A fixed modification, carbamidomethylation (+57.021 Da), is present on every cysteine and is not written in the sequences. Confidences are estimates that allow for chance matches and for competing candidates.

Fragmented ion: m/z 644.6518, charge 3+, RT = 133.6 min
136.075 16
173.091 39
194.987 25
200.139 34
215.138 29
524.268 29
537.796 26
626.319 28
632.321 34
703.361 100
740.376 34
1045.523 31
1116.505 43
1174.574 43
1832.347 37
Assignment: RPDTGVNFNDIAGIDEAK
Estimated confidence: very likely, 90%
PTMs: none; Elemental formula: C82H130N24O30; Mass error: -2.5 ppm; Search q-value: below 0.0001; Precursor neutral mass: 1930.934 Da; Order taken from the database: R1-V6, N9-D10, G13-K18
Labelled peaks:
136.075 16 ?
173.091 39 ?
194.987 25 ?
200.139 34 y2-H2O
215.138 29 ?
524.268 29 ?
537.796 26 ?
626.319 28 b6
632.321 34 y6
703.361 100 y7
740.376 34 b7
1045.523 31 y10
1116.505 43 b10
1174.574 43 y11-H2O
1832.347 37 ?

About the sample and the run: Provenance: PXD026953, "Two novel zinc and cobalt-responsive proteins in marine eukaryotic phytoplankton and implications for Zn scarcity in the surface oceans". Conditions of this sample: organism: Thalassiosira pseudonana; strain: CCMP1335; material: whole cells; treatment: zinc added (no cobalt); time: log phase; medium: EDTA-buffered trace metal seawater medium. Digestion was done with trypsin. Source instrument: Q Exactive.